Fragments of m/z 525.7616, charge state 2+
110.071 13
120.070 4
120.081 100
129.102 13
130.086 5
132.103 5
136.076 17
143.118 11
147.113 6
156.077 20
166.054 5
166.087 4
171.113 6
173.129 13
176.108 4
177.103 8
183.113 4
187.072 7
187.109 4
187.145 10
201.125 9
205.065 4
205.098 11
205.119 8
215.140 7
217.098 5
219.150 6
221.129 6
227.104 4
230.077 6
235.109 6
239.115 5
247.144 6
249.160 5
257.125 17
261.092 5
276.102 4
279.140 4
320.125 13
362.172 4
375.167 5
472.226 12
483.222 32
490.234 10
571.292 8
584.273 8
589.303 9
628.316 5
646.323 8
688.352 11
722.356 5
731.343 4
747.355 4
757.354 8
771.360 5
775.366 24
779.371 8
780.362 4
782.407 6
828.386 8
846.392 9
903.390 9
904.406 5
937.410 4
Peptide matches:
- TIM(+15.99)GAVGEAVS (99%)
Mods: oxidation on M3; Formula: C43H75N11O17S; Calculated mass: 1049.5063 Da; Precursor error: +2.2 ppm; Share of listed intensity explained: 25%; Protein match: Hemoglobin subunit alpha (hbaa1, Q803Z5); Position in protein: 63-73; Precursor neutral mass: 1049.509 Da; Order taken from the database: T1-I2, G4-A5, V10-S11
Assignments: y2+ 205.12; b2+ 215.14; b3+ 362.17; b5+ 490.23; b6+ 589.30; b7+ 646.32; b8+ 775.37; b9+ 846.39; y2-H2O+ 187.11; b5-H2O+ 472.23; b6-H2O+ 571.29; b7-H2O+ 628.32; b8-H2O+ 757.35; b9-CH4SO+ 782.41; b9-H2O+ 828.39; a2+ 187.15; int. M(+15.99)GA 276.10; int. M(+15.99)GAV 375.17

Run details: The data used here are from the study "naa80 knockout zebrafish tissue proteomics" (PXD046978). Organism of origin: Danio rerio. Zebrafish carrying CRISPR knockout alleles of naa80, the actin N-terminal acetyltransferase, were used to test whether Naa80 acetylates actins in vivo. Skeletal muscle, heart and gut from wild-type, heterozygous and homozygous (two allele) adult fish were analysed by shotgun proteomics to read actin N-terminal acetylation status. Digestion was done with trypsin. Note that the data were acquired on Orbitrap Exploris 480 with HCD fragmentation.